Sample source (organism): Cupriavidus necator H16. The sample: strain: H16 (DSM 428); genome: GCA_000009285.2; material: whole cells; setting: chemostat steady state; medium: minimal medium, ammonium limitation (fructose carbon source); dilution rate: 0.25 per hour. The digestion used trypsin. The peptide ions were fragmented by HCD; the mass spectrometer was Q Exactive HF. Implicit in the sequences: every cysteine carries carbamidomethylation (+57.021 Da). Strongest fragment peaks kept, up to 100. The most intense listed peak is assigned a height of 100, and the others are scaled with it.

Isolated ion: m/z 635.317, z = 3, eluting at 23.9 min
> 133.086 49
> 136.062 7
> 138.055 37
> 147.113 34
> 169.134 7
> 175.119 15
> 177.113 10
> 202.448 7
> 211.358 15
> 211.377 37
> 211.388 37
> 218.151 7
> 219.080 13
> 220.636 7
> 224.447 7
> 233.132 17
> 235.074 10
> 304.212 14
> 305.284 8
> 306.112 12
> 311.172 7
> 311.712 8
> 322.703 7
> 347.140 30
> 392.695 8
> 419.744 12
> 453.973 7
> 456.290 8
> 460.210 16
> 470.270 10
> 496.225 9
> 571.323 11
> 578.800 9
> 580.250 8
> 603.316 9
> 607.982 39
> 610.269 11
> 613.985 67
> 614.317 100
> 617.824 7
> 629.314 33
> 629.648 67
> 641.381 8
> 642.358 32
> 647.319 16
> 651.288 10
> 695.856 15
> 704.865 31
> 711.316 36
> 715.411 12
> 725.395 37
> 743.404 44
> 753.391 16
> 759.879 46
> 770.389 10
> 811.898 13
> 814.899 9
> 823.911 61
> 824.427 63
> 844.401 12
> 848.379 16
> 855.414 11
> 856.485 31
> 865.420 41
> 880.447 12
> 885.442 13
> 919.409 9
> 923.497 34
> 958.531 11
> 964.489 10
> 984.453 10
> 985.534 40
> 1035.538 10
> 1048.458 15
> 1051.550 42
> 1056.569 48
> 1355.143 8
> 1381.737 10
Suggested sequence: RALETATIEAHTNMM[Oxidation]AK
Estimated probability: 80%
Close rivals: RALETATIEAHTNM[Oxidation]MAK, 20%
Positional isomers that this scan does not fully resolve.
Protein: ABC transporter substrate-binding protein (H16_A3688, Q0K5H6) | Protein positions: 280-296 | Species: Cupriavidus necator
What each peak is (top candidate):
| m/z | ion |
|---|---|
| 147.113 | y1 |
| 218.151 | y2 |
| 347.140 | int(TNM) |
| 419.744 | b8-H2O++ |
| 460.210 | y8++ |
| 470.270 | b4 |
| 496.225 | y4 |
| 571.323 | b5 |
| 610.269 | y5 |
| 613.985 | prec-CH4SO+++ |
| 614.317 | prec-CH4SO+++ 13C |
| 629.314 | prec-H2O+++ |
| 629.648 | prec-NH3+++ |
| 642.358 | b6 |
| 647.319 | y6-CH4SO |
| 695.856 | b13-H2O++ |
| 704.865 | b13++ |
| 711.316 | y6 |
| 715.411 | a7 |
| 725.395 | b7-H2O |
| 743.404 | b7 |
| 770.389 | b14++ |
| 848.379 | y7 |
| 855.414 | y8-CH4SO |
| 856.485 | b8 |
| 865.420 | y16-H2O++ |
| 919.409 | y8 |
| 984.453 | y9-CH4SO |
| 985.534 | b9 |
| 1048.458 | y9 |
| 1056.569 | b10 |